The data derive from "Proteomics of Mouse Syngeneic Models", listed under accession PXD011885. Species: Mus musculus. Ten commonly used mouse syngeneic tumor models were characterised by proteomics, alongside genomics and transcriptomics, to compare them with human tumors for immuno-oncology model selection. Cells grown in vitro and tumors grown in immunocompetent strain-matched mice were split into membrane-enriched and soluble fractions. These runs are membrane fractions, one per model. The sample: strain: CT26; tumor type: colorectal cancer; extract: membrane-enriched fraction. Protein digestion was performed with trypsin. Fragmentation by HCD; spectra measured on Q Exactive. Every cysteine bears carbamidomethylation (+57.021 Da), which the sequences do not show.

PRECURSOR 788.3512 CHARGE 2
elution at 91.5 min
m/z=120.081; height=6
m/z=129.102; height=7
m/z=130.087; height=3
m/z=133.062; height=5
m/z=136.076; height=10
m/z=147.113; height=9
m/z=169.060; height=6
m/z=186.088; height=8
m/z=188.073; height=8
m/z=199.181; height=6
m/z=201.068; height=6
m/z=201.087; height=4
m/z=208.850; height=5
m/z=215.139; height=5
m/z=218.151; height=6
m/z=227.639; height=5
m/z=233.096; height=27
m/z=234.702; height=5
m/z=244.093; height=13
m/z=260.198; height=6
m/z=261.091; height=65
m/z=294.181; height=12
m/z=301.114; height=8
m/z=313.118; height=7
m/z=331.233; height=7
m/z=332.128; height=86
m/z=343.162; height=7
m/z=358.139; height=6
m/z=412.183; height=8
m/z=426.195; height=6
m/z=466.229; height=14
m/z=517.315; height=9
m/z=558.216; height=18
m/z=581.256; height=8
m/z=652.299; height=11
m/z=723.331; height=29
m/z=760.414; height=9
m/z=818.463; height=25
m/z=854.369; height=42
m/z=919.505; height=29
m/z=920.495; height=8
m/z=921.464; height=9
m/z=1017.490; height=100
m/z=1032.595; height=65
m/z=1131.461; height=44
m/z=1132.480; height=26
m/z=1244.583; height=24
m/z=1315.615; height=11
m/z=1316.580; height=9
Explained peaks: b3 332.128; b2 261.091; y8 854.369; y7 723.331; a2 233.096; y4 466.229; int(ADG) 244.093; y2 294.181; y12 1315.615; y6 652.299; imm. Y 136.076; y1 147.113; y5 581.256; y1-H2O 129.102; imm. F 120.081; int(EA) 201.087; y1-NH3 130.087
Ranked matches:
1) MEAINYMAADGDFK (fairly confident, 90%)
Mods: none
Precursor error: +8.5 ppm
Intensity explained: 42%
Bonds covered: 9 of 13
Protein: Galectin-1 (Lgals1, P16045)
Protein's organism: Mus musculus
Peptide ends: one end was not made by the enzyme
Order not shown by the fragments: M1-E2, I4-Y6, G11-D12